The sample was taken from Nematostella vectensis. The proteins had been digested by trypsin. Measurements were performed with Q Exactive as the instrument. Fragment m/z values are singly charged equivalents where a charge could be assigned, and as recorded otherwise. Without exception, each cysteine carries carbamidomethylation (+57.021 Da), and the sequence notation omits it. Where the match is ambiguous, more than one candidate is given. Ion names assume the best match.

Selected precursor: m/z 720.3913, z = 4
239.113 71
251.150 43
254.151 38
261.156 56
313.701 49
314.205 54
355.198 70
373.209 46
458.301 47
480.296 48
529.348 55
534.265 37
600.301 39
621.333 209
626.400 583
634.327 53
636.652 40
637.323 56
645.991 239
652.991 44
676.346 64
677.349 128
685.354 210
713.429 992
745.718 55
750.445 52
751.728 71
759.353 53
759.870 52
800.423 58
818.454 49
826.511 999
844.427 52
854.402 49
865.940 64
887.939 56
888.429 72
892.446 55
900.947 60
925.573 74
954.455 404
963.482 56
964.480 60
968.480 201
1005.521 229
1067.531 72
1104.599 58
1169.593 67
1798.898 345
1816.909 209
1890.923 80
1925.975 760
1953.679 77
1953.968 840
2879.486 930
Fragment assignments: 458.301 -> y4, 529.348 -> y5 +A, 626.400 -> y6 +P, 313.701 -> y6++, 713.429 -> y7 +S, 826.511 -> y8 +I, 925.573 -> y9 +V, 800.423 -> y22+++, 480.296 -> b4, 759.353 -> b13++, 1816.909 -> b16 +IVS, 1953.968 -> b17 +H, 751.728 -> b20+++ +VIS, 1798.898 -> b16-H2O, 968.480 -> b17-H2O++, 1925.975 -> a17, 239.113 -> int(TH), 251.150 -> int(HI), 355.198 -> int(SPAV)
Leading candidate: KTHIFTGNTDQHHIVSHVISPAVIAR
ID confidence: probable, 90%
Also possible: nothing close
Theoretical neutral mass: 2877.5362 Da | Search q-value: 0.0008 | Protein's organism: Nematostella vectensis | Neutral mass: 2877.536 Da | Stretches of unproven order: K1-I4, F5-H13, I14-S16, V23-R26